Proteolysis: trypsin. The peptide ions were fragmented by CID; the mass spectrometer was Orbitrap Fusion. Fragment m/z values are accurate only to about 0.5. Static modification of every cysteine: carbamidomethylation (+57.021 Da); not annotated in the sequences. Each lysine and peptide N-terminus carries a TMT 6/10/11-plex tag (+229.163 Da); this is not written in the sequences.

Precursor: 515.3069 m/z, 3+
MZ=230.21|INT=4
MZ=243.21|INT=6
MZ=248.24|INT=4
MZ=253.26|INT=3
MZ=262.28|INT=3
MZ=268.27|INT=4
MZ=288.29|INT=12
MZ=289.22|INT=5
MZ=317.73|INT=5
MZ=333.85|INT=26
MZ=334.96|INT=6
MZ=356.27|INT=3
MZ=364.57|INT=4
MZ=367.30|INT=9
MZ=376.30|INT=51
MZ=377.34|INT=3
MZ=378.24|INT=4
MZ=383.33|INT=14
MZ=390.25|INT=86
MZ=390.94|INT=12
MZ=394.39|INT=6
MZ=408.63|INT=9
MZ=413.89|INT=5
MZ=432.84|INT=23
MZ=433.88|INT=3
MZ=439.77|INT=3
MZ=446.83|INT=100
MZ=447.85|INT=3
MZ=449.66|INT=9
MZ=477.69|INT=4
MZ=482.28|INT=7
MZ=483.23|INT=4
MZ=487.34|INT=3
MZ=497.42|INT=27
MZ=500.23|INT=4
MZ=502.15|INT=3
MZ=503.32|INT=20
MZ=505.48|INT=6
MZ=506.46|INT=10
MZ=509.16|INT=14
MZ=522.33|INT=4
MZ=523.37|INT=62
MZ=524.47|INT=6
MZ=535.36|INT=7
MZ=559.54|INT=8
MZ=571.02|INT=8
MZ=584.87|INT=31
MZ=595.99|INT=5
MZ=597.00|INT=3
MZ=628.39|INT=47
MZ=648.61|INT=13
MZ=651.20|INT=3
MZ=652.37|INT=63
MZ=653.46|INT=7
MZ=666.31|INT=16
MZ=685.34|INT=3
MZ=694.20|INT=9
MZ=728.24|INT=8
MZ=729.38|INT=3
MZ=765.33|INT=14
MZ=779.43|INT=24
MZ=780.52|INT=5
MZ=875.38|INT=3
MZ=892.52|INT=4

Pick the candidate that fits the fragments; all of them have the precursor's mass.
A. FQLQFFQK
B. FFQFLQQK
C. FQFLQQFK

C. Matched b and y ions stand at 4 for A, 6 for B and 11 for C.

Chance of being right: 0.99
Fragment ions:
376.30	y(1)
383.33	b(4)++
390.25	y(4)++
446.83	y(5)++
523.37	y(2)
524.47	y(2) isotope
652.37	b(3)
653.46	b(3) isotope
765.33	b(4)
779.43	y(4)
780.52	y(4) isotope
892.52	y(5)